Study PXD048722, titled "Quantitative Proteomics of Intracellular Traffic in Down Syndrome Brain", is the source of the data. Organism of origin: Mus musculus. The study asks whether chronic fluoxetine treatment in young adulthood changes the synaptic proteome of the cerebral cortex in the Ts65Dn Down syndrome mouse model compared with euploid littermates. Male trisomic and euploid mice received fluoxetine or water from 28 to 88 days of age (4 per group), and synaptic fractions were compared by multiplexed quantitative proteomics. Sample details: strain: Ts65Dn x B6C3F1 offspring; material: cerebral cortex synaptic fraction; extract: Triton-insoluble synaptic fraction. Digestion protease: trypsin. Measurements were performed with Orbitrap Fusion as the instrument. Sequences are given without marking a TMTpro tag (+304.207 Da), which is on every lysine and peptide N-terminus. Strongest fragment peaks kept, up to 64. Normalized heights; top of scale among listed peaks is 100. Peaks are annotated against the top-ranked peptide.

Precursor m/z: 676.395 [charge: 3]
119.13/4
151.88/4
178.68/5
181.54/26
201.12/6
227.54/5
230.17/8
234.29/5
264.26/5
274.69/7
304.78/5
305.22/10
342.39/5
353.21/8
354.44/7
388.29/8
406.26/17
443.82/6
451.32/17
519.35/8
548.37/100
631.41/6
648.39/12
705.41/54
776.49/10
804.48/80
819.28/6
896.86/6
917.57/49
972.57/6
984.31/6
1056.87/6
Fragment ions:
mz,ion
451.32,y1 +K
548.37,y2 +P
274.69,y2²⁺
406.26,b1 +T
519.35,b2 +I
648.39,b3 +E
705.41,b4 +G
804.48,b5 +V
917.57,b6 +I
631.41,y3-CH4SO
776.49,a5
201.12,internal VT
305.22,whole tag
Best candidate: TIEGVIVTSQM[Oxidation]PK - 99%
Mods: oxidation on M11 | Elemental formula: C77[13C]14H157N17[15N]4O27S | Monoisotopic mass: 2026.1630 Da | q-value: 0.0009 | Source protein: AP-3 complex subunit mu-2 (Ap3m2, Q8R2R9) | Protein's organism: Mus musculus | Observed mass: 2026.163 Da